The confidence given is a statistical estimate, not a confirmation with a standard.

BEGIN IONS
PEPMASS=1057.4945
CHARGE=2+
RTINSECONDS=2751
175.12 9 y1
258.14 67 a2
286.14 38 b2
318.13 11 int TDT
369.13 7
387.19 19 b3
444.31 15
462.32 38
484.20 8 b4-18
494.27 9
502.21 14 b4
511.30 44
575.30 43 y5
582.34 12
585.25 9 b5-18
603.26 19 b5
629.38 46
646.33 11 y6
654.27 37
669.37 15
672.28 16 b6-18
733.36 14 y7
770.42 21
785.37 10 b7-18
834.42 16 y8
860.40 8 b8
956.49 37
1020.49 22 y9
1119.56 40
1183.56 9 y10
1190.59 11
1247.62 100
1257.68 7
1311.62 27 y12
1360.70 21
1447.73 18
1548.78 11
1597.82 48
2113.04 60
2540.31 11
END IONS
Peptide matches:
* [+57.0215]-DITDTSIGAYWTSAP[+15.9949]GMVR, 55%
* [+57.0215]-DITDTSIGAYWTSAPGM[+15.9949]VR, 20%
* something unlisted, 25%
Too few site-determining ions to place the modification firmly.

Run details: The sample derives from Mus musculus. Conditions of this sample: strain: C57BL/6; material: knee joint cartilage; health: osteoarthritis (anterior cruciate ligament transection). Digestion protease: trypsin. Source instrument: Q Exactive HF.